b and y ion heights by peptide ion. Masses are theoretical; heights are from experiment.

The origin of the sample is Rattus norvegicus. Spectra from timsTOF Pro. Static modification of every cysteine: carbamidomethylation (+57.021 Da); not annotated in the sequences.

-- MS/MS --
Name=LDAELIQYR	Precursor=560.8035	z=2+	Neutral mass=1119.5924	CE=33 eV
m/z	Rel. Int.	Annotation
300.1554	38	b3
429.1980	47	b4
466.2408	33	y3
542.2820	47	b5
579.3250	54	y4
692.4090	66	y5
821.4516	100	y6
892.4887	44	y7
1007.5156	41	y8

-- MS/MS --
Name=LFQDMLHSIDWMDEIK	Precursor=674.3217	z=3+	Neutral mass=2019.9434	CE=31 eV
m/z	Rel. Int.	Annotation
504.2453	74	b4
600.7896	79	b10(2+)
637.2977	59	y10(2+)
816.8735	100	y13(2+)
880.9028	91	y14(2+)
881.3842	57	b14(2+)
936.4131	10	y7
954.4370	94	y15(2+)
1136.5293	24	y9

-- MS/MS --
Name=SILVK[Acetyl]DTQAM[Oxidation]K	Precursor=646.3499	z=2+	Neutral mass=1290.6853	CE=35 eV
m/z	Rel. Int.	Annotation
201.1234	61	b2
294.1482	32	y2
314.2074	49	b3
365.1853	29	y3
413.2758	37	b4
493.2439	33	y4
583.3813	30	b5
594.2916	66	y5
709.3185	56	y6
799.4560	19	b7
879.4241	67	y7
927.5146	15	b8
978.4924	100	y8
1091.5765	28	y9
1145.5870	4	b10

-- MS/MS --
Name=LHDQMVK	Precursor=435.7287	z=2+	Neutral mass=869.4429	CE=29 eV
m/z	Rel. Int.	Annotation
246.1812	53	y2
251.1503	100	b2
494.2358	47	b4
505.2803	59	y4
620.3073	45	y5
724.3447	46	b6
757.3661	27	y6

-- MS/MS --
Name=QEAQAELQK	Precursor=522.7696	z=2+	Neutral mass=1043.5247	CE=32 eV
m/z	Rel. Int.	Annotation
258.1085	54	b2
329.1456	64	b3
388.2554	40	y3
517.2980	36	y4
588.3351	16	y5
716.3937	21	y6
770.3679	17	b7
787.4308	49	y7
916.4734	100	y8

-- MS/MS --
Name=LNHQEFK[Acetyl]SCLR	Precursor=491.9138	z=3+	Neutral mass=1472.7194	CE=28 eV
m/z	Rel. Int.	Annotation
288.2030	24	y2
311.6508	27	b5(2+)
353.1892	29	y5(2+)
365.1932	22	b3
385.1850	33	b6(2+)
426.7234	32	y6(2+)
448.2337	45	y3
470.2378	5	b7(2+)
491.2448	20	y7(2+)
493.2518	25	b4
535.2657	100	y4
622.2944	46	b5
623.8035	24	y9(2+)
680.8250	25	y10(2+)
705.3712	43	y5
769.3628	26	b6
852.4396	20	y6
939.4683	13	b7
981.4822	7	y7
1109.5408	19	y8

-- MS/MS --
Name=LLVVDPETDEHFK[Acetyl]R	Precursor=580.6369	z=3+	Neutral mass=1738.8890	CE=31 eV
m/z	Rel. Int.	Annotation
227.1754	35	b2
326.2438	17	b3
345.2245	30	y2
379.7008	19	y5(2+)
425.3122	33	b4
437.2143	31	y6(2+)
487.7382	30	y7(2+)
492.2929	23	y3
552.2595	35	y8(2+)
600.7858	95	y9(2+)
629.3518	16	y4
658.2993	100	y10(2+)
707.8335	44	y11(2+)
757.3677	50	y12(2+)
758.3944	22	y5
813.9097	29	y13(2+)
873.4213	3	y6
974.4690	18	y7
1103.5116	18	y8
1200.5643	19	y9
1315.5913	23	y10
1414.6598	4	y11

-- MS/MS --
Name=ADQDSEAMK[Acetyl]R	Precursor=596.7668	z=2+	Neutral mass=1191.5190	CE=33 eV
m/z	Rel. Int.	Annotation
315.1299	87	b3
345.2245	49	y2
430.1569	36	b4
476.2650	100	y3
517.1889	46	b5
547.3021	67	y4
646.2314	57	b6
676.3447	68	y5
717.2686	21	b7
763.3767	42	y6
878.4036	76	y7
1006.4622	31	y8